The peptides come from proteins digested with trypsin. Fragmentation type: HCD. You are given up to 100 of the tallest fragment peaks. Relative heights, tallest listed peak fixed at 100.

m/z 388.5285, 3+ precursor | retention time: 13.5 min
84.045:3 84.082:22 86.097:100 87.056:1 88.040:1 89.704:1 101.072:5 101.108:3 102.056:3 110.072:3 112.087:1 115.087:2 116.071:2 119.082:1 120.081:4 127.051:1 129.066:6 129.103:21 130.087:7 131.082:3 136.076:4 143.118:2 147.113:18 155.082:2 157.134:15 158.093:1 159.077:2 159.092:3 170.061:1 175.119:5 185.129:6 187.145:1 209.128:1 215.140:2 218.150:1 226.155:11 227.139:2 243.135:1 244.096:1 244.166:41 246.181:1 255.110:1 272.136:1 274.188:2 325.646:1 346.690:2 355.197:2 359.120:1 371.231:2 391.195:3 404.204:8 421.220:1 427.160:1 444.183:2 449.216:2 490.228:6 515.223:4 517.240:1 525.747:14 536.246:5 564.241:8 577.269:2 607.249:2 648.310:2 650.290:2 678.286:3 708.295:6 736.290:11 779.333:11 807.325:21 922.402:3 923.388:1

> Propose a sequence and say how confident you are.
LAGDDRYEPK [99%]

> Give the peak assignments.
- 147.113: y1
- 244.166: y2
- 346.690: y5++
- 404.204: y6++
- 490.228: y8++
- 525.747: y9++
- 185.129: b2
- 129.103: y1-H2O
- 130.087: y1-NH3
- 226.155: y2-H2O
- 227.139: y2-NH3
- 355.197: y3-H2O
- 157.134: a2
- 101.072: internal-AG-CO
- 129.066: internal-AG
- 272.136: internal-DR
- 359.120: internal-AGDD
- 444.183: internal-GDDR
- 449.216: internal-RYE
- 564.241: internal-DRYE
- 84.045: imm. E-H2O
- 84.082: imm. K-NH3
- 86.097: imm. L/I
- 88.040: imm. D
- 101.108: imm. K
- 102.056: imm. E
- 112.087: imm. R-NH3
- 136.076: imm. Y

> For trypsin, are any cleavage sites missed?
n = 1; after R6.

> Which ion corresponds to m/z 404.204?
The signal at m/z 404.204 corresponds to y6++, namely the last 6 residues (DRYEPK), charge 2+.

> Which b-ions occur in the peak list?
b2.

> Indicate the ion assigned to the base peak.
The peak at m/z 86.097 comes from imm. L/I, that is, the immonium ion of leucine or isoleucine.